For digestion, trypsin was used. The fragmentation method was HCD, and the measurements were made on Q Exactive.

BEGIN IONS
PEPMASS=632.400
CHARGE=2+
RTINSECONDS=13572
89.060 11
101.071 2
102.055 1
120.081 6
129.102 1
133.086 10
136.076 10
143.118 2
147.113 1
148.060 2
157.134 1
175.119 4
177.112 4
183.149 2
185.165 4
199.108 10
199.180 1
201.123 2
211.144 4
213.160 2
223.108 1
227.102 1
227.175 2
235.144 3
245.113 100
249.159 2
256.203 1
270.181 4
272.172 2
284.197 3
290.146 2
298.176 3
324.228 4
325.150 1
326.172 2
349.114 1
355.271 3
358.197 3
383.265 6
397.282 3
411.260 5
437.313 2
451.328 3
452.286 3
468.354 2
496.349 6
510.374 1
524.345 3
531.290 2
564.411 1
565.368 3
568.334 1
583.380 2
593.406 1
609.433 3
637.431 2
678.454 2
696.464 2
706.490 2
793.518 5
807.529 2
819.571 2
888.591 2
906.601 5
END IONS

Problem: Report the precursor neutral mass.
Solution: In daltons, 1262.785, from (m/z − 1.00728) × 2.

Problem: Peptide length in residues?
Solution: Peptide length = 12 residues.

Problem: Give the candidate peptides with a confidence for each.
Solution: IVGLLLSPLLPE
Probability correct: 0.99

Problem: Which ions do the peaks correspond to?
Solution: 148.060 y1; 245.113 y2; 358.197 y3; 568.334 y5; 213.160 b2; 270.181 b3; 383.265 b4; 496.349 b5; 609.433 b6; 696.464 b7; 793.518 b8; 906.601 b9; 227.102 y2-H2O; 678.454 b7-H2O; 888.591 b9-H2O; 185.165 a2; 355.271 a4; 468.354 a5; 183.149 int(PL-CO); 199.180 int(LL-CO); 201.123 int(LS); 211.144 int(PL); 227.175 int(LL); 284.197 int(GLL); 298.176 int(LSP); 324.228 int(PLL); 397.282 int(GLLL); 411.260 int(LLSP); 102.055 imm E

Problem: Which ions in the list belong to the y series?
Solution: y1, y2, y3 and y5.

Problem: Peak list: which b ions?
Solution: b2, b3, b4, b5, b6, b7, b8 and b9.

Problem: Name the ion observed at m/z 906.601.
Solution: Ion b9 is the peak at m/z 906.601: the first 9 residues (IVGLLLSPL), charge 1+.